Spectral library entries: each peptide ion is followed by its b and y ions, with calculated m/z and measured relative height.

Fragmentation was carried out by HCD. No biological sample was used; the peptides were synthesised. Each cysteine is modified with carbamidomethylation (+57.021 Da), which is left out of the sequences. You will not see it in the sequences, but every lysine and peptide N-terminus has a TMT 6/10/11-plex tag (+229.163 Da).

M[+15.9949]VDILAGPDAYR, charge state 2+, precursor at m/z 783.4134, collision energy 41
175.119	55	y_1
338.182	9	y_2
377.206	7	b_1
409.219	100	y_3
476.274	1	b_2
524.246	2	y_4
591.301	12	b_3
621.299	7	y_5
678.321	16	y_6
704.385	9	b_4
749.358	16	y_7
817.469	5	b_5
862.442	16	y_8
888.506	2	b_6
975.526	51	y_9
1090.553	14	y_10
1189.621	14	y_11

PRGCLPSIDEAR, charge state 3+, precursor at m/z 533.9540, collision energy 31
175.119	23	y_1
242.166	5	b_2++
246.156	79	y_2
270.676	3	b_3++
350.692	12	b_4++
375.199	34	y_3
394.201	20	y_7++
407.234	20	b_5++
455.760	7	b_6++
490.226	8	y_4
499.276	19	b_7++
540.346	3	b_3
555.818	11	b_8++
603.310	8	y_5
613.332	100	b_9++
677.853	84	b_10++
690.342	18	y_6
700.376	3	b_4
713.372	14	b_11++
787.394	46	y_7
813.460	11	b_5
900.479	3	y_8
997.545	4	b_7
1117.531	3	y_10
1225.656	1	b_9

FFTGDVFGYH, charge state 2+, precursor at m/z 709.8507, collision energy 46
156.077	100	y_1
319.140	4	y_2
376.162	2	y_3
377.239	25	b_1
523.230	1	y_4
524.307	11	b_2
625.355	4	b_3
682.376	4	b_4
797.403	35	b_5
896.472	3	b_6